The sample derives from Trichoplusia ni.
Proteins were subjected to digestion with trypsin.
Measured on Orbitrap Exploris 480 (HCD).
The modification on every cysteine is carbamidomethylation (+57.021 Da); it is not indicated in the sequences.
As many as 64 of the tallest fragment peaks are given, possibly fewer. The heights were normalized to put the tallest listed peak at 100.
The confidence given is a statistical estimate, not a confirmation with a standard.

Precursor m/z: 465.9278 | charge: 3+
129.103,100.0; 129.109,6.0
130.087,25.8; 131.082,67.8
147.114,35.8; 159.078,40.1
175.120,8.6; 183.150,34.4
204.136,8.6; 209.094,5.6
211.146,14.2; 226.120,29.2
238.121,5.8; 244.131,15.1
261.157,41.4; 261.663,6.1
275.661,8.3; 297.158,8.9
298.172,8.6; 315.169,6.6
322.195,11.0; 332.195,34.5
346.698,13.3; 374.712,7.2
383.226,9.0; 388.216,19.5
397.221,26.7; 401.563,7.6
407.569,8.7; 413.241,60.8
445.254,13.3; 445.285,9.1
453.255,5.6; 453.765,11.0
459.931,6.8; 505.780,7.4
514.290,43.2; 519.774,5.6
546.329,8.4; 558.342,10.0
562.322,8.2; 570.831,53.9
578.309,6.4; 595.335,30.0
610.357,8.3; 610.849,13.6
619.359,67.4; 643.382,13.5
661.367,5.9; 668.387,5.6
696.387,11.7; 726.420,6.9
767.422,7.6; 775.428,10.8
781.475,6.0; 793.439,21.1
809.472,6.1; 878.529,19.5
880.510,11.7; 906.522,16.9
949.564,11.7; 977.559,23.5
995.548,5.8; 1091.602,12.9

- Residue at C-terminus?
  K (lysine).

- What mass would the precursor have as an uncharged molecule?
  Subtract 1.00728 from the m/z and multiply the result by 3: 1394.762 Da.

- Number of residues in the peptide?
  A total of 13 residues.

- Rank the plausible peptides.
    GTPLNRNPTIANK - 99%

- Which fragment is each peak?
  129.103 (y1-H2O); 131.082 (y2^2); 619.359 (y11^2); 413.241 (y11^3); 570.831 (y10^2); 514.290 (y9^2); 261.157 (y2); 159.078 (b2); 147.114 (y1); 332.195 (y3); 183.150 (internal PL-CO); 595.335 (internal PLNRN); 130.087 (y1-NH3); 244.131 (y2-NH3); 211.146 (internal PL); 610.849 (y11-NH3^2); 643.382 (y6); 322.195 (y6^2); 445.285 (y4); 546.329 (y5); 610.357 (y11-H2O^2); 562.322 (y10-NH3^2); 505.780 (y9-NH3^2); 459.931 (precursor-H2O^3); 315.169 (y3-NH3); 661.367 (y12-NH3^2); 238.121 (b3-H2O)